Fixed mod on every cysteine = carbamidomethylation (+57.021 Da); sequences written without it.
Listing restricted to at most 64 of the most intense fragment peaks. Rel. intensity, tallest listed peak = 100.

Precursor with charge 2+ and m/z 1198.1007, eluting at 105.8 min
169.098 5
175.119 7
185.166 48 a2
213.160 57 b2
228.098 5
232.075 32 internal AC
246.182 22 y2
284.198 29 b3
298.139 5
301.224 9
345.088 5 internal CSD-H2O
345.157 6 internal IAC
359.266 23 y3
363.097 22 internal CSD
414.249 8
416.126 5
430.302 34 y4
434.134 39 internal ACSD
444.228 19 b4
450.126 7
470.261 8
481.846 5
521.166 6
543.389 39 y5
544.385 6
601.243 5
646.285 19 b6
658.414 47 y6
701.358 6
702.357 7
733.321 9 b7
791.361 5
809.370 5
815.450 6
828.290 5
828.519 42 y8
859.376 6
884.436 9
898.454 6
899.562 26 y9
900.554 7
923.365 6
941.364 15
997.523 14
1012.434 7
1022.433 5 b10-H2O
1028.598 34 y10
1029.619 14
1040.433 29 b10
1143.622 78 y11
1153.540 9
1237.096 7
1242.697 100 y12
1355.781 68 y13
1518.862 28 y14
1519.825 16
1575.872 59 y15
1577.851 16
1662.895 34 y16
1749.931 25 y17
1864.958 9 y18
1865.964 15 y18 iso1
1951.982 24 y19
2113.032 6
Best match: VIACSDSSGYIVDEAGIDLALVK
Confidence: very likely
Mods: only the fixed ones; Formula: C104H171N25O37S; Mass error: -5.0 ppm; Backbone bonds with an ion: 19 of 22; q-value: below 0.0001; From protein: Glutamate dehydrogenase (Pden_3872, A1B8U4); Location: 260-282; Organism: Paracoccus denitrificans; Residues whose order the peaks leave open: V1-I2, G16-I17, V22-K23

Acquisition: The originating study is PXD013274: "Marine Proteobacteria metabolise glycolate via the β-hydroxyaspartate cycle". The analysed material came from Paracoccus denitrificans PD1222. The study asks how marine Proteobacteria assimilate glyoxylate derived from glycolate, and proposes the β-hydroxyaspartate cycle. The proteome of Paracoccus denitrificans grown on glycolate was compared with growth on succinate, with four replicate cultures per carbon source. Sample details: strain: PD1222; material: cells; time: mid-exponential phase; extract: SDS lysate, tryptic peptides (SP3). Peptides were produced with trypsin as the protease. Measured on Q Exactive.